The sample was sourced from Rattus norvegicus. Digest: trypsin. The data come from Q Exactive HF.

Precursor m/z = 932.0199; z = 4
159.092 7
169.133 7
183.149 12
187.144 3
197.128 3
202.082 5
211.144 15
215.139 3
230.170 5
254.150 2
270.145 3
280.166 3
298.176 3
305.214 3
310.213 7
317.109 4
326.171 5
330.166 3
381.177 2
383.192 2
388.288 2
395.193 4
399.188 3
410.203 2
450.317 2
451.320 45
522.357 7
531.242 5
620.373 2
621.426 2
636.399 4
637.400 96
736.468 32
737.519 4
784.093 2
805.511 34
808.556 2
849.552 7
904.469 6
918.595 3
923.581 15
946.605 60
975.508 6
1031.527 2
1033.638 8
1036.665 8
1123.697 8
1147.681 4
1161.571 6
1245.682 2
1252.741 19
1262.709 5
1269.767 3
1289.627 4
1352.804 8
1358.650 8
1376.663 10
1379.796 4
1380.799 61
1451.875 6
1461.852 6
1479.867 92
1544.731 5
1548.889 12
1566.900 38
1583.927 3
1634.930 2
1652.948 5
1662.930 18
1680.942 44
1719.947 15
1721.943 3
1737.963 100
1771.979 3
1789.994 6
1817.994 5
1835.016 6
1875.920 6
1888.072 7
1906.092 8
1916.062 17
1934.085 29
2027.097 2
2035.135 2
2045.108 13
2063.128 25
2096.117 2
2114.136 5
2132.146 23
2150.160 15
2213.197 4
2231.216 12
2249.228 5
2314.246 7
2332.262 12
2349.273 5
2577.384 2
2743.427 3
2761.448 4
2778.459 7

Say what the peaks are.
451.320  y(1) +K(+304.21)
637.400  y(2) +W
736.468  y(3) +V
849.552  y(4) +L
946.605  y(5) +P
1033.638  y(6) +S
1147.681  y(7) +N
1262.709  y(8) +D
1662.930  y(12)
2045.108  y(16)
737.519  b(1) +(+304.21)-K(+304.21)
808.556  b(2) +A
923.581  b(3) +D
1036.665  b(4) +L
1123.697  b(5) +S
1252.741  b(6) +E
1380.799  b(7) +Q
1479.867  b(8) +V
1566.900  b(9) +S
1680.942  b(10) +N
1737.963  b(11) +G
1835.016  b(12) +P
1934.085  b(13) +V
2063.128  b(14) +E
2150.160  b(15) +S
2249.228  b(16) +V
620.373  y(2)-NH3
1245.682  y(8)-NH3
1461.852  b(8)-H2O
1548.889  b(9)-H2O
1719.947  b(11)-H2O
1817.994  b(12)-NH3
1916.062  b(13)-H2O
2132.146  b(15)-H2O
2231.216  b(16)-H2O
2332.262  b(17)-H2O
2761.448  b(21)-H2O
1352.804  a(7)
1451.875  a(8)
1652.948  a(10)
1906.092  a(13)
2035.135  a(14)
169.133  int. PV-CO
183.149  int. PL-CO
187.144  int. TL-CO
197.128  int. PV
202.082  int. SN
211.144  int. PL
215.139  int. TL
254.150  int. GPV
280.166  int. SPL-H2O
298.176  int. SPL
310.213  int. PLV
317.109  int. DNS
326.171  int. PVE
330.166  int. LSE
383.192  int. GPVE
159.092  immonium W
305.214  whole tag

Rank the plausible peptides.
(+304.21)-K(+304.21)ADLSEQVSNGPVESVTLDNSPLVWK(+304.21)
Match probability: 0.99

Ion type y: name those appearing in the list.
y1, y2, y3, y4, y5, y6, y7, y8, y12 and y16.

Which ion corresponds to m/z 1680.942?
The peak at m/z 1680.942 is b(10): the first 10 residues (KADLSEQVSN), charge 1+.

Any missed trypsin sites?
missed=1; after K1.